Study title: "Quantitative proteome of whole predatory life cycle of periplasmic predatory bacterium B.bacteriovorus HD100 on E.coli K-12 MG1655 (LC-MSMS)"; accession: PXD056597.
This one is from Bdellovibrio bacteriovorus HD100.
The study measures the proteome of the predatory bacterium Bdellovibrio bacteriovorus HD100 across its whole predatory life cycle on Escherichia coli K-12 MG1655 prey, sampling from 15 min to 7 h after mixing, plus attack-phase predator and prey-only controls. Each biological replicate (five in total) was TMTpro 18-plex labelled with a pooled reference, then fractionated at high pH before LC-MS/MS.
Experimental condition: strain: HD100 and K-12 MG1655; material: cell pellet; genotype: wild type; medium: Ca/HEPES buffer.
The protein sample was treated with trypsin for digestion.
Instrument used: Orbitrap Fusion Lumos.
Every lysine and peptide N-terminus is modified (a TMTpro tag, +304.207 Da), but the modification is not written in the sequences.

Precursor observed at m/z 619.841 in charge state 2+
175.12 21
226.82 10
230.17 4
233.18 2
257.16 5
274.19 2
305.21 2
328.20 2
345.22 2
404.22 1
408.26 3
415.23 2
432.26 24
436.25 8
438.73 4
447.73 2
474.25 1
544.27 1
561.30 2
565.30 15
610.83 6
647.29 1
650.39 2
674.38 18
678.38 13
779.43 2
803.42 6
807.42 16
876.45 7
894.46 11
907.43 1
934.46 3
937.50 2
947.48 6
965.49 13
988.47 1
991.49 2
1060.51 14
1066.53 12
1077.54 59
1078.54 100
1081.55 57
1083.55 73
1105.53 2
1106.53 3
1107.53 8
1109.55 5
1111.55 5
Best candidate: MELESAVR, very strong, 99%
Modifications: only the fixed ones
Chemical formula: C46[13C]7H92N12[15N]2O17S
Explained intensity: 34%
Bonds covered: 7 of 7
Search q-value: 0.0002
Protein's organism: Bdellovibrio bacteriovorus
Stretches of unproven order: none
Labelled peaks:
  175.12 y1
  274.19 y2
  345.22 y3
  432.26 y4
  561.30 y5
  674.38 y6
  803.42 y7
  436.25 b1
  565.30 b2
  678.38 b3
  807.42 b4
  894.46 b5
  965.49 b6
  257.16 y2-NH3
  328.20 y3-NH3
  415.23 y4-NH3
  544.27 y5-NH3
  876.45 b5-H2O
  947.48 b6-H2O
  408.26 a1
  650.39 a3
  779.43 a4
  937.50 a6
  610.83 prec-H2O++
  305.21 cleaved tag